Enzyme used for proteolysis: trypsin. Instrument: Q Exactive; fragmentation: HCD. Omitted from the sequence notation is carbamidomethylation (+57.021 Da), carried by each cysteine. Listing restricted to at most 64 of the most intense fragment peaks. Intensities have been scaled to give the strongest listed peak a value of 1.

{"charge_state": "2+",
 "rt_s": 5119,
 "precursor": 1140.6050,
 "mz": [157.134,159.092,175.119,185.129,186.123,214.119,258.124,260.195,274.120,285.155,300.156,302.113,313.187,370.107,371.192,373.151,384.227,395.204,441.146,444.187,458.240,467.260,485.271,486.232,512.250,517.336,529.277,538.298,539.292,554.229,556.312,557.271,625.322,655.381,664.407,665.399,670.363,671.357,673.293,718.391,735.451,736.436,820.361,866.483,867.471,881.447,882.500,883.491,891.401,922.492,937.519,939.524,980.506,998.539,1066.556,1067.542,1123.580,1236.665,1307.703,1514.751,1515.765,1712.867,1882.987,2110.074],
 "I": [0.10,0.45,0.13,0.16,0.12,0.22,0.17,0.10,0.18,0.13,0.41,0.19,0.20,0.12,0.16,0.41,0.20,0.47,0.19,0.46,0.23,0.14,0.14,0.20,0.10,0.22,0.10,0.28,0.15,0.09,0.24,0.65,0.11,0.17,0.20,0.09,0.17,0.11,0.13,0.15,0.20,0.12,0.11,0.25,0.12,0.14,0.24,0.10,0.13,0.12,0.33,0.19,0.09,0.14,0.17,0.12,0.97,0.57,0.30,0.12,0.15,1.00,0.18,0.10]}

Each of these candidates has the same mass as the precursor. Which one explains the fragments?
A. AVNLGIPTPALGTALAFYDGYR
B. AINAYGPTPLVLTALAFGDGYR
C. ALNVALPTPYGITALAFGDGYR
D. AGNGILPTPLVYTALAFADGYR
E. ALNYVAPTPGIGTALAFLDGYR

Answer: A

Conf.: very strong
Annotated peaks: 1712.867 (y16) | 395.204 (y3) | 1882.987 (y18) | 1515.765 (y14 M+1) | 998.539 (y19^2) | 673.293 (y5) | 285.155 (b3) | 175.119 (y1) | 891.401 (y7) | 1514.751 (y14) | 820.361 (y6) | 2110.074 (y20) | 665.399 (b7)